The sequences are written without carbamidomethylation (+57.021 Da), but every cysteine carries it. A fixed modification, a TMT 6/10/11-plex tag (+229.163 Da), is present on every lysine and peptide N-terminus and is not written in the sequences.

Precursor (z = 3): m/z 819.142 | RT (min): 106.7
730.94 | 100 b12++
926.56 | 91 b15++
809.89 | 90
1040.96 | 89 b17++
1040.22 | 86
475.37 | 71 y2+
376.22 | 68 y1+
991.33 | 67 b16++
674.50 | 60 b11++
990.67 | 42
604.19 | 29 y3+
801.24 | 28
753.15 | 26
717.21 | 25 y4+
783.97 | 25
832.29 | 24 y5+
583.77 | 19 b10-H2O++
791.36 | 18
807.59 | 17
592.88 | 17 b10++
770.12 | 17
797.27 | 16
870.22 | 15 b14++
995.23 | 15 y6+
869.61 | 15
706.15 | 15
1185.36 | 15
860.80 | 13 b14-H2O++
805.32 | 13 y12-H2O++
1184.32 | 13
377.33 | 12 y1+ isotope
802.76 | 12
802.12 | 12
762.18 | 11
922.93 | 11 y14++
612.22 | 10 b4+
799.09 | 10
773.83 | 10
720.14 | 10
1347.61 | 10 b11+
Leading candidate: VLAVTDVGSLYLYDLEVK
Chance of being right: 0.99
Mods: only the fixed ones
Formula: C109[13C]8H189N21[15N]2O33
Monoisotopic mass: 2454.4027 Da
Explained intensity: 61%
Cleavages seen: 9 of 17
From protein: tRNA (34-2'-O)-methyltransferase regulator WDR6 (Wdr6, Q99ME2)
Location: 362-379
Species: Mus musculus
Measured neutral mass: 2454.404 Da

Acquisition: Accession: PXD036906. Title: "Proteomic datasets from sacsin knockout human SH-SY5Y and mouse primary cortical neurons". Sample species: Mus musculus. Proteins were proteolysed with trypsin. MS/MS fragmentation: CID. Fragment masses are of low resolution, good to about 0.5 m/z.